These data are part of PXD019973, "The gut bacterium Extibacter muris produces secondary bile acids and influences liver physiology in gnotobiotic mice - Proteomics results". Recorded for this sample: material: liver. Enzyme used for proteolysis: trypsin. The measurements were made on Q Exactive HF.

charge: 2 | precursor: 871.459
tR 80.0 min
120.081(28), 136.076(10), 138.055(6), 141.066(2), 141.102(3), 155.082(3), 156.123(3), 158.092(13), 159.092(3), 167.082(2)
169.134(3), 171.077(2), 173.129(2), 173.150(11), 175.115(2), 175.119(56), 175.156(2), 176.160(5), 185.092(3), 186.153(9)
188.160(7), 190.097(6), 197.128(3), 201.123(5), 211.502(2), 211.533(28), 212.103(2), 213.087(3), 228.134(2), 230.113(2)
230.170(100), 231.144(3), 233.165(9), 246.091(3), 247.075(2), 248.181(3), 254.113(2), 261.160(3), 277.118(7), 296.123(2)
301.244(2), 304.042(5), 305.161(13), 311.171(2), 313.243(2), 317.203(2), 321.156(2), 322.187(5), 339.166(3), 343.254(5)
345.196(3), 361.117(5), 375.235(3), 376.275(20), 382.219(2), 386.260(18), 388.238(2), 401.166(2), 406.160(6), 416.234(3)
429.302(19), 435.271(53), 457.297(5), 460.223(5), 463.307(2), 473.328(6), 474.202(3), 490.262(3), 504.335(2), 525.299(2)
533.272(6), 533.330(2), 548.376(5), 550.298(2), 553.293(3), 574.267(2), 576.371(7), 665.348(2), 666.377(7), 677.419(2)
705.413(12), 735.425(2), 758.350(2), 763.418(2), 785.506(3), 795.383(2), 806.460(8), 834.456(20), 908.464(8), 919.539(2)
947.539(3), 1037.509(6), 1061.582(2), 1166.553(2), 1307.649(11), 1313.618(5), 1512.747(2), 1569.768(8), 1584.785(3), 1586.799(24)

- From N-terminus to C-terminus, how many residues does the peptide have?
  Length: 12 residues.

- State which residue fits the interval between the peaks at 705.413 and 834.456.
  Peak-to-peak difference 129.043; matches glutamate (E), residue mass 129.043.

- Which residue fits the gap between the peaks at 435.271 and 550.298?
  Taking the difference yields 115.027, in agreement with aspartate (D), residue mass 115.027.

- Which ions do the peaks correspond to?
  175.119 [y1]; 322.187 [y2]; 435.271 [y3]; 550.298 [y4]; 795.383 [y6]; 908.464 [y7]; 1037.509 [y8]; 1166.553 [y9]; 1313.618 [y10]; 429.302 [b2]; 576.371 [b3]; 705.413 [b4]; 834.456 [b5]; 947.539 [b6]; 1061.582 [b7]; 1307.649 [b9]; 158.092 [y1-NH3]; 305.161 [y2-NH3]; 533.272 [y4-NH3]; 548.376 [a3]; 677.419 [a4]; 806.460 [a5]; 919.539 [a6]; 361.117 [int. NMD]; 406.160 [int. FEE]; 474.202 [int. LNMD]; 763.418 [int. K[+229.1629]FEE]; 120.081 [immonium F]; 230.170 [intact tag]

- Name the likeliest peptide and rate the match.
  AK[+229.1629]FEELNMDLFR, near certain

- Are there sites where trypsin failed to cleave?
  1 found, after K2.

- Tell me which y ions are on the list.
  y1, y2, y3, y4, y6, y7, y8, y9 and y10.

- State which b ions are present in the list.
  b2, b3, b4, b5, b6, b7 and b9.